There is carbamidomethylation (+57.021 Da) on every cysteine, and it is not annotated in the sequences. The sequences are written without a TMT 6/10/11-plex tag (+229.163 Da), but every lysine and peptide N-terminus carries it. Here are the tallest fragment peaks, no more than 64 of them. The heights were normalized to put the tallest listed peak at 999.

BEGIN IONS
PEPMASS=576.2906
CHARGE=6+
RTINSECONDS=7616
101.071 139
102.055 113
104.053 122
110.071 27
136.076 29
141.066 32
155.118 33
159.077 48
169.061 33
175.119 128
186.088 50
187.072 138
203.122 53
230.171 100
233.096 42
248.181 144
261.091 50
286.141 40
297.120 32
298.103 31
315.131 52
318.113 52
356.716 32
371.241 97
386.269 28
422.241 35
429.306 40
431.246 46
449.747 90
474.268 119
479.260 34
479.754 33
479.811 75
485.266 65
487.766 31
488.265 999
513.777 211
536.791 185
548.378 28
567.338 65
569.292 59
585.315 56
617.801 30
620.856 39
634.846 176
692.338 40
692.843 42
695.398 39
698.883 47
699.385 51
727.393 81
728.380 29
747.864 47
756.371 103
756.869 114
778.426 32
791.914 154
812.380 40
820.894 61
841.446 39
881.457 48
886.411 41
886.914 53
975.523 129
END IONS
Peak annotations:
| m/z | ion |
|---|---|
| 101.07 | Q immonium |
| 102.06 | E immonium |
| 104.05 | M immonium |
| 136.08 | Y immonium |
| 159.08 | int(GE-CO) |
| 169.06 | int(GE-H2O) |
| 175.12 | y1 |
| 186.09 | int(QG) |
| 187.07 | int(GE) |
| 230.17 | cleaved tag |
| 233.10 | int(ME-CO) |
| 261.09 | int(ME) |
| 286.14 | int(GEV) |
| 297.12 | int(QGE-H2O) |
| 315.13 | int(QGE) |
| 318.11 | int(MEG) |
| 356.72 | y6^2+ |
| 371.24 | y3 |
| 386.27 | b1 |
| 422.24 | b5-H2O^2+ |
| 431.25 | b5^2+ |
| 449.75 | y8^2+ |
| 479.26 | b6-H2O^2+ |
| 479.75 | b6-NH3^2+ |
| 485.27 | y9^2+ |
| 488.27 | b6^2+ |
| 513.78 | y10^2+ |
| 536.79 | b7^2+ |
| 567.34 | y5-NH3 |
| 569.29 | y11-NH3^2+ |
| 585.32 | b8^2+ |
| 634.85 | b9^2+ |
| 692.34 | y13^2+ |
| 692.84 | y13^2+ iso1 |
| 695.40 | y6-NH3 |
| 698.88 | b10^2+ |
| 699.39 | b10^2+ iso1 |
| 727.39 | b11^2+ |
| 747.86 | y15-NH3^2+ |
| 756.37 | y15^2+ |
| 756.87 | y15^2+ iso1 |
| 791.91 | b12^2+ |
| 812.38 | y16-NH3^2+ |
| 820.89 | y16^2+ |
| 841.45 | b13^2+ |
| 881.46 | y8-NH3 |
| 886.41 | y17^2+ |
| 886.91 | y17^2+ iso1 |
| 975.52 | b6 |
Call: RPQYSNPPVQGEVMEGADNQGAGEQGRPVR 99%
Elemental formula: C141[13C]4H231N46[15N]O49S
Explained intensity: 86%
Protein's organism: Mus musculus
Observed mass: 3451.700 Da

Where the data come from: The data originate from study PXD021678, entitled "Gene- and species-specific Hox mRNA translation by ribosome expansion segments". Source organism: Mus musculus. The study asks how a stem-loop in the 5' UTR of mouse Hoxa9 mRNA recruits ribosomes through rRNA expansion segment ES9S. RNA-protein complexes were pulled down with 4xS1m-aptamer fusion RNAs (Hoxa9 elements P3 and P4 in C3H/10T1/2 cell lysate; Hoxa9 IRES180 and an unrelated viral IRES in E11.5 embryo lysate) against an aptamer-only control, and quantified by TMT 6plex. 4xS1m aptamer RNA affinity pulldown from cryomilled lysates, RNase A elution, reduction/alkylation, trypsin digestion, C18 desalting, TMT 6plex labelling; nano-UPLC C18 180 min gradient, Orbitrap Elite data-dependent top-15 HCD. The sample: strain: C3H/10T1/2; material: cell lysate; extract: 4xS1m aptamer RNA pulldown, RNase A eluate. Peptides were generated by digestion with trypsin. For these measurements the instrument was LTQ Orbitrap Elite and fragmentation was done by HCD.